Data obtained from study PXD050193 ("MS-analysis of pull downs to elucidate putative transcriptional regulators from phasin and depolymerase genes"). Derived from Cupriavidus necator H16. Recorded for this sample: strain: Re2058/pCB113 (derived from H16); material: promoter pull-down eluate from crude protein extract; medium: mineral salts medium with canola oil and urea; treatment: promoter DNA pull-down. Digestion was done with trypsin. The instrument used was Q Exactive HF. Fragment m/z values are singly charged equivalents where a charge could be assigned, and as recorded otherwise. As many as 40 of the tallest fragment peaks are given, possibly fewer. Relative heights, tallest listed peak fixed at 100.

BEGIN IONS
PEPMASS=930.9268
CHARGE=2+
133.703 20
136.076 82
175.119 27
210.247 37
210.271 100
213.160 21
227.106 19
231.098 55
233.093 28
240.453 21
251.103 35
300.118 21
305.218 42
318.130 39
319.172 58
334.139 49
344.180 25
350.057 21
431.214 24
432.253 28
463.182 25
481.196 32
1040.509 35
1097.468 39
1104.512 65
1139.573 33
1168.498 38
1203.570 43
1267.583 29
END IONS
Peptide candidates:
1. YSTEIVADQM[+15.9949]QM[+15.9949]LGSR (confidence 0.99)
Molecular formula: C76H125N21O29S2
Error: -0.2 ppm
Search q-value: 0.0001
Peaks accounted for:
y1 175.119
y3 319.172
y4 432.253
y9 1097.468
y10 1168.498
y11 1267.583
b2 251.103
b4 481.196
y10-CH4SO 1104.512
y11-CH4SO 1203.570
b2-H2O 233.093
b3-H2O 334.139
b4-H2O 463.182
internal IV 213.160
internal TE 231.098
internal STE-H2O 300.118
internal STE 318.130
internal TEI 344.180
internal STEI 431.214
imm. Y 136.076